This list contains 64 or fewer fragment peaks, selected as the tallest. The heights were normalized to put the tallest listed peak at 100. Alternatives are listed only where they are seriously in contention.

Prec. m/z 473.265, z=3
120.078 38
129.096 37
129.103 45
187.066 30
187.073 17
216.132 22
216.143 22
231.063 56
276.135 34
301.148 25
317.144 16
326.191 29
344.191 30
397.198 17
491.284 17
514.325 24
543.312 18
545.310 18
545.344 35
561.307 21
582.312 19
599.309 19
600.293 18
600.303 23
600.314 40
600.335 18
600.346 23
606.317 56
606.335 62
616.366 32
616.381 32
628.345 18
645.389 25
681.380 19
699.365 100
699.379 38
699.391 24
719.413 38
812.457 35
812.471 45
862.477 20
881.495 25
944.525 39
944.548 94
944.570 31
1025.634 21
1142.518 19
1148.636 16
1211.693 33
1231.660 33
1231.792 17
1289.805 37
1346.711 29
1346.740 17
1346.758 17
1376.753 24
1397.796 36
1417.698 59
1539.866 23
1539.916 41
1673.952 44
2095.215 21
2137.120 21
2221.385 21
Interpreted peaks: 606.335 y5; 719.413 y6; 616.366 y11 2+; 1346.740 y12; 187.073 b2; 600.303 b6; 699.365 b7; 812.457 b8; 301.148 DGK internal; 344.191 QSK internal
Candidate peptides:
1. ADDGKIVIFQSKP | 0.90
Mods: none; Chemical formula: C64H104N16O20; Calculated mass: 1416.7613 Da; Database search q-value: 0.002; Organism: Homo sapiens; Observed mass: 1416.773 Da; Stretches of unproven order: D3-I6, F9-P13

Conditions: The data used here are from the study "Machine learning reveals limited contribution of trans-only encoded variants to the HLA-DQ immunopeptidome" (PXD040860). Species sampled: Homo sapiens. Sample details: run type: fraction series; strain: IHW09075; material: HLA-homozygous B lymphoblastoid cells; medium: RPMI with 15% fetal bovine serum and sodium pyruvate; extract: HLA-DQ-bound peptides (SPVL3 antibody affinity eluate); fraction: RP-HPLC fraction 20. Prep note: protease digestion skipped. Acquisition was done on TripleTOF 5600.